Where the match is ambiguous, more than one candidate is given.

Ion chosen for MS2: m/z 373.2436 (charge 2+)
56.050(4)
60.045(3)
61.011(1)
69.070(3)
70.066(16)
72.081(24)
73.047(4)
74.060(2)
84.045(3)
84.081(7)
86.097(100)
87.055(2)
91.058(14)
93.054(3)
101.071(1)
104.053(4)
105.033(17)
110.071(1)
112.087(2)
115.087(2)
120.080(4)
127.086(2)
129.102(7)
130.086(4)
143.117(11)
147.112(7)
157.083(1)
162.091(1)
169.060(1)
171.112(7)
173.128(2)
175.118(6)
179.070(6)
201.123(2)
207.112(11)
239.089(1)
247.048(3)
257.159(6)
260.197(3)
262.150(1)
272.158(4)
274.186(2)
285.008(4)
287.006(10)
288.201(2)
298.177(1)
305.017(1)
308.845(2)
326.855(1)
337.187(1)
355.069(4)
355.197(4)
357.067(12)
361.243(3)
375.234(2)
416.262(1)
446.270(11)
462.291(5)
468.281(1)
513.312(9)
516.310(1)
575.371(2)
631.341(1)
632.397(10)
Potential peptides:
#1 LGITTIK: confident, 99%
Molecular formula: C34H64N8O10
Error: -2.5 ppm
Share of listed intensity explained: 44%
Cleavages seen: 6 of 6
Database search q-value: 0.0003
Protein match: Glycine amidinotransferase, mitochondrial (GATM, P50440)
Location: 386-392
Order taken from the database: none
Ion assignments: 74.060: imm T | 84.081: imm K-NH3 | 86.097: imm L/I | 129.102: y1-H2O | 130.086: y1-NH3 | 143.117: a2 | 147.112: y1 | 171.112: b2 | 260.197: y2 | 272.158: GIT internal | 361.243: y3 | 462.291: y4 | 468.281: b5-H2O | 575.371: y5 | 632.397: y6

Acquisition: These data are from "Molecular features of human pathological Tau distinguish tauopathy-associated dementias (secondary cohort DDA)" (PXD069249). The origin of the sample is Homo sapiens. Sample conditions: material: brain tissue, Brodmann area 39; extract: sarkosyl-insoluble fraction; clinical group: Pick's disease. The proteins underwent trypsin digestion. Measured on Q Exactive HF (HCD).